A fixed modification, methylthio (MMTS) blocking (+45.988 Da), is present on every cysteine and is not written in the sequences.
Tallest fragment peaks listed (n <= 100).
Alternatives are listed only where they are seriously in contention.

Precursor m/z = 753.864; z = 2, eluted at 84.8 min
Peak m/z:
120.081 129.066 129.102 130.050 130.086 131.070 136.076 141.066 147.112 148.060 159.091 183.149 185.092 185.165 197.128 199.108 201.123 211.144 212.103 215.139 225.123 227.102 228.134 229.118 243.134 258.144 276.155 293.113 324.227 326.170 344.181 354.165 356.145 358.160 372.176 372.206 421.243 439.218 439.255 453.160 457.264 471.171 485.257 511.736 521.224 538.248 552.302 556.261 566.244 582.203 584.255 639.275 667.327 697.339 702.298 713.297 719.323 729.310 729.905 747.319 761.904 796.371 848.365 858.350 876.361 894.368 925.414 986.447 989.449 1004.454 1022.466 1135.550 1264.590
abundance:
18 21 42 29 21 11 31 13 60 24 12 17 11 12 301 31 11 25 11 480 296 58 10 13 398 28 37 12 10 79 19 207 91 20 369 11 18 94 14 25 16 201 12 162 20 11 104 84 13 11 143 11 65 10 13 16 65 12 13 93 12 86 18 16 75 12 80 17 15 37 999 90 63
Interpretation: ELEIPEEDLYEK 0.99
Modified residues: none; Chemical formula: C67H103N13O26; Monoisotopic mass: 1505.7137 Da; Share of listed intensity explained: 81%; Bond coverage: 10 of 11; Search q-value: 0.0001; Precursor neutral mass: 1505.713 Da
Ion assignments:
ion	m/z
y1-H2O	129.102
y1-NH3	130.086
imm(Y)	136.076
y1	147.112
internal-IP-CO	183.149
internal-PE-CO	199.108
internal-DL-CO	201.123
internal-IP	211.144
a2	215.139
b2-H2O	225.123
internal-PE	227.102
internal-DL	229.118
b2	243.134
y2-H2O	258.144
y2	276.155
internal-YE	293.113
a3	344.181
b3-H2O	354.165
internal-PEE	356.145
internal-EDL	358.160
b3	372.176
y3	439.218
a4	457.264
internal-PEED	471.171
b4	485.257
y8^2	511.736
internal-EDLY	521.224
y4	552.302
internal-PEEDL	584.255
y5	667.327
internal-PEEDLY	747.319
y6	796.371
y7	925.414
y8-H2O	1004.454
y8	1022.466
y9	1135.550
y10	1264.590

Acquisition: The analysed material came from Marchantia polymorpha. The digest was prepared with trypsin. Instrument: Orbitrap Exploris 480; fragmentation: HCD.